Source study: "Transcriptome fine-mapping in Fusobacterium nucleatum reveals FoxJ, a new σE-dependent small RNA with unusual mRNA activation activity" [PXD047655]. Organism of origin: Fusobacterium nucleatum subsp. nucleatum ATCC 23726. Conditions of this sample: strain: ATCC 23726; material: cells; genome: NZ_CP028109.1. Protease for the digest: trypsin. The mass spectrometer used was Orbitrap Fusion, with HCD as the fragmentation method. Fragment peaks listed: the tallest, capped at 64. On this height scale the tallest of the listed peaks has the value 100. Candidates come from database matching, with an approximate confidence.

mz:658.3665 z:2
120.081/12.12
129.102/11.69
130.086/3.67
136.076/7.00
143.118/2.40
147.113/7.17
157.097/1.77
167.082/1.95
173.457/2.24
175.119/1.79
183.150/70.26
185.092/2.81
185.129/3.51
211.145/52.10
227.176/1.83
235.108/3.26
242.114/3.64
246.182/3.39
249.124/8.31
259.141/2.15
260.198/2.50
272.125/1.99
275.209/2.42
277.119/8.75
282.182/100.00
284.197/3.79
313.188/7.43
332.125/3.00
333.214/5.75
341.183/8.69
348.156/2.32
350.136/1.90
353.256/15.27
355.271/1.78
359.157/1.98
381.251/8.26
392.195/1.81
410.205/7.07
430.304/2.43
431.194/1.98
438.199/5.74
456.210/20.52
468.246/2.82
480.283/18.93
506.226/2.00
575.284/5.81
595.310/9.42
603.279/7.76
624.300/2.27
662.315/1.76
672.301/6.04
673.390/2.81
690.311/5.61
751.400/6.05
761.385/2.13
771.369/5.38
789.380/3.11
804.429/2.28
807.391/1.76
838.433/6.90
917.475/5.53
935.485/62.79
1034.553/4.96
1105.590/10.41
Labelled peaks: y1 = 147.113, y2 = 246.182, y3 = 333.214, y4 = 480.283, y5 = 595.310, y7 = 751.400, y8 = 838.433, y9 = 935.485, y9++ = 468.246, y10 = 1034.553, y11 = 1105.590, b2 = 211.145, b3 = 282.182, b4 = 381.251, y1-H2O = 129.102, y1-NH3 = 130.086, y9-H2O = 917.475, a2 = 183.150, a4 = 353.256, internal GV = 157.097, internal PS-H2O = 167.082, internal PS = 185.092, internal IA = 185.129, internal FS = 235.108, internal PSG = 242.114, internal GVD = 272.125, internal IAV = 284.197, internal DFS-H2O = 332.125, internal VPSG = 341.183, internal DFS = 350.136, internal SGVD = 359.157, internal PSGVD = 456.210, internal PSGVDF = 603.279, Imm-F = 120.081
Assignment: PIAVPSGVDFSVK
Conf.: secure
Mods: none; Theoretical neutral mass: 1314.7184 Da; Precursor error: +0.1 ppm; Bond coverage: 10 of 12; Protein match: Large ribosomal subunit protein uL6 (rplF, Q8RIH1); Protein's organism: Fusobacterium nucleatum; Neutral mass: 1314.718 Da